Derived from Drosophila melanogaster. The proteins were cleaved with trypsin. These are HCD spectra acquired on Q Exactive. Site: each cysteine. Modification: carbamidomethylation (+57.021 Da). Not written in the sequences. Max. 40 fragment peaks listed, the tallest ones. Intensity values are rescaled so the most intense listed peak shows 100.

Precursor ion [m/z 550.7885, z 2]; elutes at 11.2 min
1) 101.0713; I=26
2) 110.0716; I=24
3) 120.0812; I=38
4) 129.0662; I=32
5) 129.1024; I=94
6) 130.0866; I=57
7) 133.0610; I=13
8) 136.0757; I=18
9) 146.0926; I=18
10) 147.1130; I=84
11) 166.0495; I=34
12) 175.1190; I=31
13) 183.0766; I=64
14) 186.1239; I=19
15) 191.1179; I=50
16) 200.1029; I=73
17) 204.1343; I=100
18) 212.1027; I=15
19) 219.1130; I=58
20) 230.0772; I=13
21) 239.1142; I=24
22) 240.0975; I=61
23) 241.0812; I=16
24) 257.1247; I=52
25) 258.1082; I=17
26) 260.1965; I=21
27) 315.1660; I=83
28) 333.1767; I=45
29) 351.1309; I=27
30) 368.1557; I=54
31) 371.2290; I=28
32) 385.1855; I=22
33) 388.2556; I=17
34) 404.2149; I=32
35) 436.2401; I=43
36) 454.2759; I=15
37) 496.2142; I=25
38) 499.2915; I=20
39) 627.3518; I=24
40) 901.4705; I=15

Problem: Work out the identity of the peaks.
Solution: {"imm Q": 101.07, "y1-H2O": 129.10, "y1-NH3": 130.09, "y1": 147.11, "b2-NH3": 183.08, "b2": 200.10, "y2": 260.20, "y3-NH3": 371.23, "internal-QQQ": 385.19, "y3": 388.26, "y4-NH3": 499.29, "y5-NH3": 627.35, "y7": 901.47}

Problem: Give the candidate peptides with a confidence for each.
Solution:
1. AQEQQQQLK (confidence 99%)

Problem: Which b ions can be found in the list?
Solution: b2.

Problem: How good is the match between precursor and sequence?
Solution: Calc. m/z 550.7884, error +0.2 ppm.